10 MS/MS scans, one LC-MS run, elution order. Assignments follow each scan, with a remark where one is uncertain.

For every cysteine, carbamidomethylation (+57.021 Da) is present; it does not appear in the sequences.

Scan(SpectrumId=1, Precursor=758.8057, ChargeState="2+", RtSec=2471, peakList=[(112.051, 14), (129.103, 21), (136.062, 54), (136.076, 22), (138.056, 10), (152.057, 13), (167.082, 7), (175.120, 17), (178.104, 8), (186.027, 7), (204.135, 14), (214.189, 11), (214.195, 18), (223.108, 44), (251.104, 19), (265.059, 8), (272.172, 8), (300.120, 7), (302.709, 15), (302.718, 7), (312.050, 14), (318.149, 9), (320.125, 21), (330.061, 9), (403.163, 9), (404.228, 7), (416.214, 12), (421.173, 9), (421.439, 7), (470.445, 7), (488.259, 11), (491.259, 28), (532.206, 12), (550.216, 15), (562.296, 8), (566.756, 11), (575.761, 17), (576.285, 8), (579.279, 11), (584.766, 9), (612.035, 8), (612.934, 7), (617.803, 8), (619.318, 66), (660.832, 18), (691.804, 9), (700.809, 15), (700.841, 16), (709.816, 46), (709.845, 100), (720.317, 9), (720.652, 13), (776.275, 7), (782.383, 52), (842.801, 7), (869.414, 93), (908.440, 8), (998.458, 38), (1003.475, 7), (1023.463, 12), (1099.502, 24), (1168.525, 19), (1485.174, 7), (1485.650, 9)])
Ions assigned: 136.08 [imm. Y] | 175.12 [y_1+] | 223.11 [a_2+] | 251.10 [b_2+] | 320.13 [b_3-H3PO4+] | 404.23 [y_3+] | 421.17 [b_4-H3PO4+] | 491.26 [y_4+] | 550.22 [b_5-H3PO4+] | 562.30 [y_5+] | 584.77 [y_11-H3PO4++] | 619.32 [y_6+] | 709.82 [p-H3PO4++] | 782.38 [y_7+] | 869.41 [y_8+] | 998.46 [y_9+] | 1099.50 [y_10+] | 1168.53 [y_11-H3PO4+]
Peptide call: SYS[+79.9663]TESYGASQTR, 0.98
PTMs: phosphorylation on S3; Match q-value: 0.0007; Residues the ladder does not order: S1-Y2, Q11-T12

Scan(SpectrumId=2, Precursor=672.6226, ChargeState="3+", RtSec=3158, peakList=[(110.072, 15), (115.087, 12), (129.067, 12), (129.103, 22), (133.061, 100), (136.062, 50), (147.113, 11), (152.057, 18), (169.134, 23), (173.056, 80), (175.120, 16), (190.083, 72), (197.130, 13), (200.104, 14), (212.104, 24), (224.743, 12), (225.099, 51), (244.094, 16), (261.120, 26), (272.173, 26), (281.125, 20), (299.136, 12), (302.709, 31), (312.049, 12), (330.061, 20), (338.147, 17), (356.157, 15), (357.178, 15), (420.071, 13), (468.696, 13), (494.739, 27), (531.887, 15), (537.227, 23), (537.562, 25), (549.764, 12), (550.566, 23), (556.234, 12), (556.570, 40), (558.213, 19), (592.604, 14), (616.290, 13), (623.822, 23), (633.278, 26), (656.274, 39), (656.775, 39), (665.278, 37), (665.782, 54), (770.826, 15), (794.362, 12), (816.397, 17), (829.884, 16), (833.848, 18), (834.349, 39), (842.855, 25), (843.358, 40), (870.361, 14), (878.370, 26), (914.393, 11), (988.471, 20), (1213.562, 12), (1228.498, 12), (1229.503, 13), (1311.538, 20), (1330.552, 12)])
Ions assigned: 110.07 [imm. H] | 129.07 [int. GA] | 133.06 [y_1+] | 173.06 [y_2-NH3+] | 190.08 [y_2+] | 200.10 [int. GAA] | 212.10 [int. PN] | 225.10 [b_2+] | 244.09 [y_3-NH3+] | 261.12 [y_3+] | 281.13 [int. PNS-H2O] | 299.14 [int. PNS] | 356.16 [int. PNSG] | 558.21 [b_10++] | 616.29 [b_12-H3PO4++] | 656.27 [b_12-H2O++] | 656.78 [b_12-H2O++ isotope] | 665.28 [b_12++] | 665.78 [b_12++ isotope] | 770.83 [b_14++] | 833.85 [b_16-H2O++] | 834.35 [b_16-NH3++] | 842.86 [b_16++] | 843.36 [b_16++ isotope] | 878.37 [b_17++] | 1228.50 [b_11+] | 1229.50 [b_11+ isotope] | 1311.54 [b_12-H2O+]
Peptide call: SHTS[+79.9663]EGAHLDITPNSGAAGN, 0.55; alternatively SHT[+79.9663]SEGAHLDITPNSGAAGN, 0.35
The fragments leave the site open.

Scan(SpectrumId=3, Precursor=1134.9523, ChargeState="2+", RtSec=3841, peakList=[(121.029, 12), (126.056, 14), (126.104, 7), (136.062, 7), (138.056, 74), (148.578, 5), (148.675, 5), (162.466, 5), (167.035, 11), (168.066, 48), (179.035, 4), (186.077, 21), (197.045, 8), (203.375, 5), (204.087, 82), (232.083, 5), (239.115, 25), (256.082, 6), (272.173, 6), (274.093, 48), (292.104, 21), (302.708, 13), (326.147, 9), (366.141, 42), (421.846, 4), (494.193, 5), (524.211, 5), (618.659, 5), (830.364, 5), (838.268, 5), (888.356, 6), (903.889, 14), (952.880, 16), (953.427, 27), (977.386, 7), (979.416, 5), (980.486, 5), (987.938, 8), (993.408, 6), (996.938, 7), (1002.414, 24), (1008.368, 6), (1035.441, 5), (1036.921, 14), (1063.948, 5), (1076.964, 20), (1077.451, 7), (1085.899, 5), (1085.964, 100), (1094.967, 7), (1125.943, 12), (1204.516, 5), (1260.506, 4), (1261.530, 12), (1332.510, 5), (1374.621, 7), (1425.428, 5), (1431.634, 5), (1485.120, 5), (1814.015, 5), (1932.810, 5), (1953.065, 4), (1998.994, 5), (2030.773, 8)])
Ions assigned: 239.12 [b_2+] | 326.15 [b_3+] | 494.19 [y_4+] | 524.21 [b_5-H3PO4+] | 838.27 [b_7+] | 888.36 [b_16++] | 903.89 [b_17-H3PO4++] | 952.88 [b_17++] | 953.43 [b_18-H3PO4++] | 977.39 [y_8+] | 993.41 [b_18-H2O++] | 996.94 [b_19-H3PO4++] | 1002.41 [b_18++] | 1008.37 [b_9+] | 1035.44 [y_19-H3PO4++] | 1036.92 [b_19-H2O++] | 1085.96 [p-H3PO4++] | 1125.94 [p-H2O++] | 1204.52 [y_10+] | 1261.53 [y_11+] | 1374.62 [y_12+] | 1431.63 [y_13+] | 1932.81 [y_18-H3PO4+] | 2030.77 [y_18+]
Peptide call: THSES[+79.9663]SEGLGQVNHTMEVSC, 0.80; alternatively THSESS[+79.9663]EGLGQVNHTMEVSC, 0.15
The fragments leave the site open.

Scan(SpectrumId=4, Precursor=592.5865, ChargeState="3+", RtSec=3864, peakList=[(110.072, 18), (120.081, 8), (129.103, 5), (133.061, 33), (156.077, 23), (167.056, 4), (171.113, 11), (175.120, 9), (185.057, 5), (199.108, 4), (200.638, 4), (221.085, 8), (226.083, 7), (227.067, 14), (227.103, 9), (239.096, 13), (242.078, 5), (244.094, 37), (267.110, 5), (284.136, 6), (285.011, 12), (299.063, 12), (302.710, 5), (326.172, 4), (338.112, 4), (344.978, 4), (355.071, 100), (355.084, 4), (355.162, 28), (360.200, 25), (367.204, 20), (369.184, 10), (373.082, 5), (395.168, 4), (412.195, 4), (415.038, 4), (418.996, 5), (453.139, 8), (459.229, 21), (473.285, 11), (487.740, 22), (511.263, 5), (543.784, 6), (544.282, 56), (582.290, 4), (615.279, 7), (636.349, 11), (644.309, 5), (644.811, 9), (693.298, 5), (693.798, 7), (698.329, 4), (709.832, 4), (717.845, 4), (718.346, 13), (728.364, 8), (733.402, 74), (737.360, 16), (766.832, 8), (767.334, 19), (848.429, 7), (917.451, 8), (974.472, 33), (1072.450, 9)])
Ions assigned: 110.07 [imm. H] | 120.08 [imm. F] | 156.08 [y_1+] | 226.08 [b_2-H2O+] | 227.07 [b_2-NH3+] | 244.09 [b_2+] | 267.11 [y_2-NH3+] | 284.14 [y_2+] | 326.17 [int. PEV] | 369.18 [y_6++] | 395.17 [y_3-NH3+] | 412.20 [y_3+] | 511.26 [y_4+] | 582.29 [int. PEVQQ] | 644.31 [y_12-H3PO4++] | 644.81 [y_12-H3PO4++ isotope] | 693.30 [y_12++] | 693.80 [y_12++ isotope] | 717.85 [y_13-H3PO4++] | 737.36 [y_6+] | 766.83 [y_13++]
Peptide call: DQFGSSHS[+79.9663]LPEVQQH, 0.40; alternatively DQFGSS[+79.9663]HSLPEVQQH, 0.30; alternatively DQFGS[+79.9663]SHSLPEVQQH, 0.30
The fragments leave the site open.

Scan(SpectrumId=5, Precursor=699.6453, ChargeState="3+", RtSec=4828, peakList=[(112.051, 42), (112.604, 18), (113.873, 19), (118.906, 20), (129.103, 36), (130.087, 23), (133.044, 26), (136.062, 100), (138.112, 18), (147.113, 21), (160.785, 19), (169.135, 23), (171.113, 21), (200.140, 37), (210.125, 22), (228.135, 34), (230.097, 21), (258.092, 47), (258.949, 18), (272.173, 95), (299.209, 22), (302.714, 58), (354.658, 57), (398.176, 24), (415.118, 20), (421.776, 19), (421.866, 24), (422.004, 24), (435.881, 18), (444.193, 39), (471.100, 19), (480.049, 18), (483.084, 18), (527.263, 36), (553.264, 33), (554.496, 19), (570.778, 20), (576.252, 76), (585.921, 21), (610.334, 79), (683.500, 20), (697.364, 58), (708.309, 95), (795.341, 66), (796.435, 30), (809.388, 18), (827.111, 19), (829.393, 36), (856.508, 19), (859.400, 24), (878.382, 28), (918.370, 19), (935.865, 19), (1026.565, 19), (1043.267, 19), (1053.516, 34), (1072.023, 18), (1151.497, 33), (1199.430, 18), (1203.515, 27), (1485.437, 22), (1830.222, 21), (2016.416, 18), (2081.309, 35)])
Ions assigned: 133.04 [imm. C(cam)] | 171.11 [b_2+] | 200.14 [a_3+] | 210.13 [b_3-H2O+] | 228.14 [b_3+] | 230.10 [int. PC-CO] | 258.09 [int. PC] | 272.17 [y_2+] | 354.66 [y_6++] | 398.18 [y_7++] | 444.19 [int. CVSP] | 527.26 [y_10-H3PO4++] | 570.78 [y_11-H3PO4++] | 576.25 [y_10++] | 610.33 [y_6-H3PO4+] | 697.36 [y_7-H3PO4+] | 708.31 [y_6+] | 795.34 [y_7+] | 796.44 [y_8-H3PO4+] | 859.40 [b_9+] | 1053.52 [y_10-H3PO4+] | 1151.50 [y_10+] | 1203.52 [b_12+]
Peptide call: IGGVDASCVSPCVSPTAS[+79.9663]PR, 0.85; alternatively IGGVDASCVSPCVSPT[+79.9663]ASPR, 0.05
The fragments leave the site open.
PTMs: phosphorylation on S18; Residues the ladder does not order: I1-G2, V4-V9, P11-C12, P15-S18, P19-R20

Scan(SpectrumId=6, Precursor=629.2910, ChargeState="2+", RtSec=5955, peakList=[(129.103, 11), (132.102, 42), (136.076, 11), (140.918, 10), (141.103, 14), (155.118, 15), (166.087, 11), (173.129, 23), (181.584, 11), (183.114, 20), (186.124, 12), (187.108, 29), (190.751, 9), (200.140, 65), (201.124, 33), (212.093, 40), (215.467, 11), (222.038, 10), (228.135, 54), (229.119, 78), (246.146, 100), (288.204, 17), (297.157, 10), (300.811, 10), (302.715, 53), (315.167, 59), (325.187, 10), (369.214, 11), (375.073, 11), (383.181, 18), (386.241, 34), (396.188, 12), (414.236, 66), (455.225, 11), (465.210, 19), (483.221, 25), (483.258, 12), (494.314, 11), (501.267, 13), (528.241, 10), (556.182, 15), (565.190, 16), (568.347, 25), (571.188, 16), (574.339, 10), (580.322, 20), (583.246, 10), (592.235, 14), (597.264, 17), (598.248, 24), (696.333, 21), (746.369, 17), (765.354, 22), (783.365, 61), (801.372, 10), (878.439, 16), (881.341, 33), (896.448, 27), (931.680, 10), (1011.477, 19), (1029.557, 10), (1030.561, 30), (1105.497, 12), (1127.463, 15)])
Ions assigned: 132.10 [y_1+] | 173.13 [a_2+] | 183.11 [b_2-H2O+] | 201.12 [b_2+] | 228.14 [y_2-H2O+] | 229.12 [y_2-NH3+] | 246.15 [y_2+] | 297.16 [b_3-H2O+] | 315.17 [b_3+] | 386.24 [a_4+] | 414.24 [b_4+] | 483.26 [b_5-H2O+] | 501.27 [b_5+] | 746.37 [y_8-H3PO4+] | 801.37 [b_9-H3PO4+] | 881.34 [b_9-H2O+] | 1127.46 [y_11-NH3+]
Peptide call: LSNVSSS[+79.9663]GSINL, 0.35; alternatively LSNVSSSGS[+79.9663]INL, 0.35; alternatively LSNVSS[+79.9663]SGSINL, 0.25
The fragments leave the site open.

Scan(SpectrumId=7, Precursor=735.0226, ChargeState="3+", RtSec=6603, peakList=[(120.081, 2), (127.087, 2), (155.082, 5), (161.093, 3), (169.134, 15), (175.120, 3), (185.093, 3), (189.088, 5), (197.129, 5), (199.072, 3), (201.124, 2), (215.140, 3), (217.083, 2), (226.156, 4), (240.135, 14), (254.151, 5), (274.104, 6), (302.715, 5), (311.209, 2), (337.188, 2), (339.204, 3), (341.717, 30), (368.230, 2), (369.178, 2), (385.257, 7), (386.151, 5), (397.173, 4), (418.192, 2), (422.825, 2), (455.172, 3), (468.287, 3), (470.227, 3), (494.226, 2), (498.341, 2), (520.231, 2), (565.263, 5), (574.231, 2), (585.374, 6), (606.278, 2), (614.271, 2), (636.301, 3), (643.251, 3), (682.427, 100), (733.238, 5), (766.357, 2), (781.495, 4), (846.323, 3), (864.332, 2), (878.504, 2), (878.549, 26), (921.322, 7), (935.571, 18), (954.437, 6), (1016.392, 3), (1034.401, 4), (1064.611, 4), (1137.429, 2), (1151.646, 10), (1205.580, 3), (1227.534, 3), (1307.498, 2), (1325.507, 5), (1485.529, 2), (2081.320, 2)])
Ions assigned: 127.09 [int. GP-CO] | 155.08 [int. GP] | 161.09 [a_2+] | 169.13 [int. PV-CO] | 175.12 [y_1+] | 185.09 [int. SP] | 189.09 [b_2+] | 197.13 [int. PV] | 199.07 [int. SE-H2O] | 201.12 [int. IS] | 215.14 [int. TI] | 217.08 [int. SE] | 254.15 [int. GPV] | 274.10 [int. SEG] | 341.72 [y_6++] | 368.23 [y_3-NH3+] | 385.26 [y_3+] | 386.15 [int. PCQ] | 468.29 [y_9++] | 498.34 [y_4+] | 574.23 [b_5+] | 585.37 [y_5+] | 643.25 [b_6-H3PO4+] | 682.43 [y_6+] | 781.50 [y_7+] | 878.55 [y_8+] | 921.32 [b_8-H2O+] | 935.57 [y_9+] | 954.44 [b_9-H3PO4+] | 1034.40 [b_9-H2O+] | 1064.61 [y_10+] | 1151.65 [y_11+] | 1227.53 [b_12-H3PO4+] | 1307.50 [b_12-H2O+] | 1325.51 [b_12+]
Peptide call: TSPCQS[+79.9663]PTISEGPVPSLPIR, 0.98
PTMs: phosphorylation on S6; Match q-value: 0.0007; Residues the ladder does not order: T1-S2, P3-Q5, S6-I9, P18-I19

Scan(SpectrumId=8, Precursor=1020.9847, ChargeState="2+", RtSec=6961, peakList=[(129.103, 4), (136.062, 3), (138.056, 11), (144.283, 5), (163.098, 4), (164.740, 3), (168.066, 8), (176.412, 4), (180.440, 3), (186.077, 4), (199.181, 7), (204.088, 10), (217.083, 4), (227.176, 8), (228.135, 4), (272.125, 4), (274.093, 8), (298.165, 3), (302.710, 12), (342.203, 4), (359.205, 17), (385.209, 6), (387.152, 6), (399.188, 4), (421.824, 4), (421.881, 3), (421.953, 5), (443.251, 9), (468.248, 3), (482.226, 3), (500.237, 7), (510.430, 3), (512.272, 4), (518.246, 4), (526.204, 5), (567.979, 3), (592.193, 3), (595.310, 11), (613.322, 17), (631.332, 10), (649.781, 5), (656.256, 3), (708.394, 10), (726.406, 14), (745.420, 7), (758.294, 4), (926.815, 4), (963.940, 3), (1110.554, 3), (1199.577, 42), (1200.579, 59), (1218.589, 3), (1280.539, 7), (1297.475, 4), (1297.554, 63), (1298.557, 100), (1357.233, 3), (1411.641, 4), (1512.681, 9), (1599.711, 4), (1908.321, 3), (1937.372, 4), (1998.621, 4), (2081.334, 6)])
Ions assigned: 199.18 [a_2+] | 227.18 [b_2+] | 342.20 [b_3+] | 359.21 [y_3+] | 443.25 [b_4+] | 512.27 [b_5-H2O+] | 526.20 [y_4+] | 613.32 [b_6-H2O+] | 631.33 [b_6+] | 726.41 [b_7-H2O+] | 758.29 [y_6+] | 1199.58 [y_11-H3PO4+] | 1200.58 [y_11-H3PO4+ isotope] | 1297.55 [y_11+]
Peptide call: LLDTSTIPAEELTMS[+79.9663]PSR, 0.90
PTMs: phosphorylation on S15; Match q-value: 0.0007; Residues the ladder does not order: S5-T6, P8-L12, T13-M14, P16-R18

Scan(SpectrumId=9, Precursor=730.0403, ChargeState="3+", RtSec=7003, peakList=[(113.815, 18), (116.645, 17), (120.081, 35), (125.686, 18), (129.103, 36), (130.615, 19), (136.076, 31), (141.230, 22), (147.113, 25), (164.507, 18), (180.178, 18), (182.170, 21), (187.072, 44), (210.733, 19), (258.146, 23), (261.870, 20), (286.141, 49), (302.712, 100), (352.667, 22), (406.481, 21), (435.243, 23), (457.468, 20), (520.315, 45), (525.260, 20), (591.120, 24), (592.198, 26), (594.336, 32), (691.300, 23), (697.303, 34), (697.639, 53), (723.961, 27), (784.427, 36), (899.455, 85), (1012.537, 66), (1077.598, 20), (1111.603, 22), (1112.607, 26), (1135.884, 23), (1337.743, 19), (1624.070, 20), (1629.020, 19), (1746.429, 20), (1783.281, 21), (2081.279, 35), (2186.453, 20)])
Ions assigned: 129.10 [y_1-H2O+] | 136.08 [imm. Y] | 147.11 [y_1+] | 187.07 [b_2+] | 258.15 [a_3+] | 286.14 [b_3+] | 520.32 [y_4+] | 784.43 [y_6+] | 899.46 [y_7+] | 1012.54 [y_8+] | 1077.60 [b_11-H3PO4+] | 1111.60 [y_9+] | 1112.61 [y_9+ isotope]
Peptide call: GEVLDGKT[+79.9663]PVVIDYTPYLK picked at isotope +1, 0.90
PTMs: phosphorylation on T8; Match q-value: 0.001; Residues the ladder does not order: G1-E2, L4-V10, Y14-T15, P16-L18

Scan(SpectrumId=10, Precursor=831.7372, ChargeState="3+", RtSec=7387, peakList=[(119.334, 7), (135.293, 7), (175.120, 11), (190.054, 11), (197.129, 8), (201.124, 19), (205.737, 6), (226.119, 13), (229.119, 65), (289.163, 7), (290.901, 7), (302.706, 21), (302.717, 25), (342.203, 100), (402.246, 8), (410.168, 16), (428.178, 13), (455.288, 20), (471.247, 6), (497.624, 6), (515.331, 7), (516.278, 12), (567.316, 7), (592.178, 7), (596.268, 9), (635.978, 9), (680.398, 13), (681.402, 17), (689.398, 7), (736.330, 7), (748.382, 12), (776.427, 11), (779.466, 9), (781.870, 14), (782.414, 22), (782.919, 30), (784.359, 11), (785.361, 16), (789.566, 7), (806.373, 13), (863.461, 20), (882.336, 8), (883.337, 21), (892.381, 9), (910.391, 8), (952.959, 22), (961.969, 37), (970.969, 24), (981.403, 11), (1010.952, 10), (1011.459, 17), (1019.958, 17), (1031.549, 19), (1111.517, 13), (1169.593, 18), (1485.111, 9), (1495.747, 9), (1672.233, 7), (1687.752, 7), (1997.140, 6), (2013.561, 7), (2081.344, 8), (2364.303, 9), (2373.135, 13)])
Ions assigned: 175.12 [y_1+] | 201.12 [a_2+] | 226.12 [int. PAG] | 229.12 [b_2+] | 289.16 [y_2+] | 342.20 [b_3+] | 402.25 [y_3+] | 428.18 [int. PN[+0.9840]GGT] | 455.29 [b_4+] | 515.33 [y_4+] | 516.28 [y_10++] | 689.40 [y_6+] | 776.43 [y_7+] | 806.37 [y_16++] | 863.46 [y_8+] | 970.97 [y_21-H3PO4++] | 1010.95 [y_21-H2O++] | 1011.46 [y_21-H2O++ isotope] | 1019.96 [y_21++] | 1031.55 [y_10+]
Peptide call: DLILPN[+0.9840]GGTPAGT[+79.9663]SSPASSSSLLNR, 0.90
PTMs: deamidation on N6 and phosphorylation on T13; Residues the ladder does not order: D1-L2, P5-T9, P10-S15, P16-A17

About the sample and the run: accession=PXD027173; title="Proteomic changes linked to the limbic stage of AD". organism=Homo sapiens. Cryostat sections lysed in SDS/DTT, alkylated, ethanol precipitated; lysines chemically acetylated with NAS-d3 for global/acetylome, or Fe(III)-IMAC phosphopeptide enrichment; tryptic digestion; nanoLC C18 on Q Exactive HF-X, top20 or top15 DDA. Experimental condition: material: brain tissue, perirhinal cortex; clinical group: Alzheimer's disease (Braak stage III-IV); extract: Fe(III)-IMAC phosphopeptide enrichment. The digesting enzyme was trypsin. The peptide ions were fragmented by HCD.